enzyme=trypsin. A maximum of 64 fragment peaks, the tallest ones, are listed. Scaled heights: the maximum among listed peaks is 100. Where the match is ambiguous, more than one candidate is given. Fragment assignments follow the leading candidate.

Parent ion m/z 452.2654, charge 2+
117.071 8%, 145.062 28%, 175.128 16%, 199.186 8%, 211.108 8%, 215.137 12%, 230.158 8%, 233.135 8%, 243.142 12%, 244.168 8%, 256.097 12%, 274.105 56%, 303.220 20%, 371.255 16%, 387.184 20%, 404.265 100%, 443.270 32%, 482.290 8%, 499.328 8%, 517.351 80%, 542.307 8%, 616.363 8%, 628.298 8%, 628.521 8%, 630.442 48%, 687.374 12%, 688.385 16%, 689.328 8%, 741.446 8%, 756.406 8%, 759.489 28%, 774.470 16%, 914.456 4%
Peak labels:
- 175.128: y_1
- 303.220: y_2
- 404.265: y_3
- 517.351: y_4
- 630.442: y_5
- 759.489: y_6
- 145.062: b_2
- 274.105: b_3
- 387.184: b_4
- 499.328: y_4-H2O
- 741.446: y_6-H2O
- 256.097: b_3-H2O
- 117.071: a_2
- 443.270: precursor-H2O 2+
- 215.137: internal-LT
Candidates:
1) SGELLTKR (confidence 99%)
Modifications: none
Precursor error: -2.5 ppm
Precursor neutral mass: 902.516 Da